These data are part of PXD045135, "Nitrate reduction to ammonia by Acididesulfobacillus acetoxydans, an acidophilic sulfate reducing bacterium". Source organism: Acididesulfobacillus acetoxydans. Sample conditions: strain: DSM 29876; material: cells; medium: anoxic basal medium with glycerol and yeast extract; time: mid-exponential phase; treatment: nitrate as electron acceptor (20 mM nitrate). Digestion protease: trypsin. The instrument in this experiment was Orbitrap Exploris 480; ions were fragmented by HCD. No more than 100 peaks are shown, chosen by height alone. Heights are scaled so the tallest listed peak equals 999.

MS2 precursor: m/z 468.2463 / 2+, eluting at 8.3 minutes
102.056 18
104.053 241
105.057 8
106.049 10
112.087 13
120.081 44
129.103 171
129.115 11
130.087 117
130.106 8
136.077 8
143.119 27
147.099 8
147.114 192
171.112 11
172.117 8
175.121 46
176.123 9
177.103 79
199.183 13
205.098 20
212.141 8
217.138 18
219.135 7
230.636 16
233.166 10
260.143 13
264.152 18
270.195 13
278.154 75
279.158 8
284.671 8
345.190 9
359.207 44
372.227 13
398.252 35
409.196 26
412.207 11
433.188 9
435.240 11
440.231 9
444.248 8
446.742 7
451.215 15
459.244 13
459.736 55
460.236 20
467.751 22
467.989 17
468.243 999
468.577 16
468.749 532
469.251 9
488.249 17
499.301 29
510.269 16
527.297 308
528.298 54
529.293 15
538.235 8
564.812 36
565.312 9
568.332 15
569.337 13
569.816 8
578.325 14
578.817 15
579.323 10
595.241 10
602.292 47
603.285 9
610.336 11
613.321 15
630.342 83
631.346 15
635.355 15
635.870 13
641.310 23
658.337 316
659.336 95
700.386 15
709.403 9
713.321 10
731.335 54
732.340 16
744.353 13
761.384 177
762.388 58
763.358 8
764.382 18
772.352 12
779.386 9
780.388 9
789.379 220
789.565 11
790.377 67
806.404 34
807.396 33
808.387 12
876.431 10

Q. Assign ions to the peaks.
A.
E immonium	102.056
M immonium	104.053
M immonium isotope	105.057
R-NH3 immonium	112.087
y1-H2O	129.103
a1	129.115
y1-NH3	130.087
y1-H2O isotope	130.106
y1	147.114
y2-H2O	260.143
b4++	264.152
b2	270.195
y2	278.154
y2 isotope	279.158
b3	398.252
y3	409.196
parent-H2O++	459.244
parent-NH3++	459.736
parent-NH3++ isotope	460.236
parent++	468.243
parent++ isotope	468.749
parent++ 2nd isotope	469.251
a4	499.301
b4-NH3	510.269
b4	527.297
b4 isotope	528.298
y4	538.235
a5	630.342
a5 isotope	631.346
b5-NH3	641.310
b5	658.337
b5 isotope	659.336
a6	761.384
a6 isotope	762.388
b6-NH3	772.352
y6	779.386
y6 isotope	780.388
b6	789.379
b6 isotope	790.377

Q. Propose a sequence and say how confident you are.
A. {"RLQEMMK": "99%"}
Further peaks fit a co-eluting peptide: GFENEPSR, charge 2, m/z 468.22; its peaks: y1 175.121, b2 205.098, y3 359.207, y4 488.249, y5 602.292, y6 731.335